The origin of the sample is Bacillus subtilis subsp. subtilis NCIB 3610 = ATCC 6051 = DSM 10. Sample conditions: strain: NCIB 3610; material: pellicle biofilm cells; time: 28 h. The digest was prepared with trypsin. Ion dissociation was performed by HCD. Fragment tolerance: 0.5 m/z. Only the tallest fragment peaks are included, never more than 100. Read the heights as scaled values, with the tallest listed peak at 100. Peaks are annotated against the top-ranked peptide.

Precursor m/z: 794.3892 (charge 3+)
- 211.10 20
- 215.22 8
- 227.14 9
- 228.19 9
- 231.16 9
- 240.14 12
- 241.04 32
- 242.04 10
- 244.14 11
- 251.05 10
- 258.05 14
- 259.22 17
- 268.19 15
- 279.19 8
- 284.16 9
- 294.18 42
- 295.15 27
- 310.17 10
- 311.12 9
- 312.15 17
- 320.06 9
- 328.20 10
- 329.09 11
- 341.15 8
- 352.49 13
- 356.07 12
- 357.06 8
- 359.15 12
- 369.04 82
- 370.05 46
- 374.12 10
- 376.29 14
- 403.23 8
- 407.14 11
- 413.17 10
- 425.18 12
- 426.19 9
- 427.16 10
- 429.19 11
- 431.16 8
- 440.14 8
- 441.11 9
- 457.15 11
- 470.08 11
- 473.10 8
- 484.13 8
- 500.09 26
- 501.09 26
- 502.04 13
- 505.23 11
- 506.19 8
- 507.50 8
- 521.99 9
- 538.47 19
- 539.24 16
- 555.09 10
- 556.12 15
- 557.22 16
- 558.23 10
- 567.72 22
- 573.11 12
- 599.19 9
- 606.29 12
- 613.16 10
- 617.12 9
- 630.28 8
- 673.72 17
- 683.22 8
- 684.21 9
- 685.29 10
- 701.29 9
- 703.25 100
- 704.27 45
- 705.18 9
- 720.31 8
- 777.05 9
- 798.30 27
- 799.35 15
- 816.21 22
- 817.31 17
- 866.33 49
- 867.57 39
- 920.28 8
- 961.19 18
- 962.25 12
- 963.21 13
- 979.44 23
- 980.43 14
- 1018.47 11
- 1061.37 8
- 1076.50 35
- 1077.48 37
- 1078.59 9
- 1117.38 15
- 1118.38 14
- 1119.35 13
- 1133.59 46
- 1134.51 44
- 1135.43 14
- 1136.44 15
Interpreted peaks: 258.05: y2-17; 329.09: b3; 359.15: y3-17; 376.29: y3; 440.14: b4-18; 441.11: b4-17; 505.23: y4; 555.09: b5-18; 556.12: b5-17; 573.11: b5; 606.29: y5; 613.16: b6-17; 683.22: b7-18; 684.21: b7-17; 685.29: y6-18 or y19(3+); 703.25: y6; 704.27: y6 M+1; 816.21: b8; 866.33: y7; 979.44: y8; 980.43: y8 M+1; 1076.50: y9; 1133.59: y10
Best match: QAEEDGADYVGLGPIYPTETKK
Match probability: 45%
Lower-ranked matches: QAEEDGADYVGIGPIYPTETKK - 45%; QEAEDGADYVGLGPIYPTETKK - 10%
Measured neutral mass: 2380.146 Da